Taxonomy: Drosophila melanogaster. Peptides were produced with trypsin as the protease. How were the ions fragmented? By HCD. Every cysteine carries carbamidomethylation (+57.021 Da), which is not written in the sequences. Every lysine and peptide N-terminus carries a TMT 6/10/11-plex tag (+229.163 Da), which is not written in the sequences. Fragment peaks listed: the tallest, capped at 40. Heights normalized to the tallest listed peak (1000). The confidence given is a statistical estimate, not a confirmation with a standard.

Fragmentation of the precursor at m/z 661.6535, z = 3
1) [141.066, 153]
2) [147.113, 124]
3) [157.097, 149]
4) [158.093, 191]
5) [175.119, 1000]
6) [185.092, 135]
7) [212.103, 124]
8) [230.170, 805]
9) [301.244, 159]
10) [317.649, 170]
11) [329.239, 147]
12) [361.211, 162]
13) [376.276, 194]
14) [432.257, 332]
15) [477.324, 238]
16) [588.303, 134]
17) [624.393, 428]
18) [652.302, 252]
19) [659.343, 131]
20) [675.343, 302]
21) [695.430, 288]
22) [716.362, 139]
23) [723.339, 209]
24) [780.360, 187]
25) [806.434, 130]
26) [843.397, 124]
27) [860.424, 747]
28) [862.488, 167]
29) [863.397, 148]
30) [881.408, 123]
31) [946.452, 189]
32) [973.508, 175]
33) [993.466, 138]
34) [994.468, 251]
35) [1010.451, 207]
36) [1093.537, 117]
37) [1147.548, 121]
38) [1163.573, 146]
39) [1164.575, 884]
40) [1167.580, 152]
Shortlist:
* MM[Oxidation]GSAGTEIGQNEGSLR, fairly high
Mass error: -0.7 ppm; Cleavages seen: 10 of 16; Protein: SAM50-like protein CG7639 (CG7639, Q9V784); Order taken from the database: M2-S4, G10-Q11, N12-E13, G14-L16
Fragment ions:
* 175.119 = y(1)
* 432.257 = y(4)
* 675.343 = y(6)
* 860.424 = y(8)
* 973.508 = y(9)
* 361.211 = b(1)
* 652.302 = b(4)
* 723.339 = b(5)
* 780.360 = b(6)
* 881.408 = b(7)
* 1010.451 = b(8)
* 158.093 = y(1)-NH3
* 843.397 = y(8)-NH3
* 588.303 = b(4)-CH4SO
* 659.343 = b(5)-CH4SO
* 716.362 = b(6)-CH4SO
* 863.397 = b(7)-H2O
* 946.452 = b(8)-CH4SO
* 230.170 = whole tag